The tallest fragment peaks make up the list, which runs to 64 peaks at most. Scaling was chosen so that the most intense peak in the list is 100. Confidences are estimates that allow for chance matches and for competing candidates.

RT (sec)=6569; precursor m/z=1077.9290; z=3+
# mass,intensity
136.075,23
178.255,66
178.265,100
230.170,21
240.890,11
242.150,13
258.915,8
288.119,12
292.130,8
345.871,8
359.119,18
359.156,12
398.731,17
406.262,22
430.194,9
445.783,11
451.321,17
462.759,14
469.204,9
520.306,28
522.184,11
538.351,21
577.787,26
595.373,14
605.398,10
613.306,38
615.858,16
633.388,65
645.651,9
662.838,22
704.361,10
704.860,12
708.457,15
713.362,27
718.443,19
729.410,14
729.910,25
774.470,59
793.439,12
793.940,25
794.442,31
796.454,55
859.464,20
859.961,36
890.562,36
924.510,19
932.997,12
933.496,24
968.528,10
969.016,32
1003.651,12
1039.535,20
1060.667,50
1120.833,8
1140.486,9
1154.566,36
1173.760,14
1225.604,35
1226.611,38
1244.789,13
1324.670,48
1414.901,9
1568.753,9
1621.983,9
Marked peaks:
y1: 451.321
y2: 538.351
y3: 595.373
y4: 708.457
b1: 406.262
b2: 520.306
b3: 633.388
b4: 796.454
b5: 924.510
b6: 1039.535
b7: 1154.566
b8: 1225.604
b9: 1324.670
y6-CH4SO: 890.562
y7-CH4SO: 1003.651
y8-CH4SO: 1060.667
y9-CH4SO: 1173.760
y10-CH4SO: 1244.789
y12-CH4SO: 1414.901
a3: 605.398
internal AGL: 242.150
internal TGE: 288.119
internal QDD: 359.119
internal TGEA: 359.156
internal YQDD: 522.184
imm(Y): 136.075
b8 M+1: 1226.611
Candidates, best first: {"[+304.2071]-TNLYQDDAVTGEAAGLALGLVM[+15.9949]LGSK[+304.2071]": "90%"}
Elemental formula: C129[13C]14H237N31[15N]4O46S
Calculated monoisotopic mass: 3230.7354 Da
Precursor error: +9.2 ppm
Explained intensity: 45%
Cleavages seen: 13 of 25
Source protein: 26S proteasome non-ATPase regulatory subunit 1 (Psmd1, Q3TXS7)
Protein positions: 499-524
Species: Mus musculus
Stretches of unproven order: T10-M22

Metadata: Derived from Mus musculus. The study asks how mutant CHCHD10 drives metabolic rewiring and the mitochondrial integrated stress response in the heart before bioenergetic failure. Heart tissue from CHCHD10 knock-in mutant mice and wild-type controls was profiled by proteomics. Sample details: material: heart. Protease used: trypsin. Spectra from Orbitrap Fusion Lumos, fragmentation method HCD.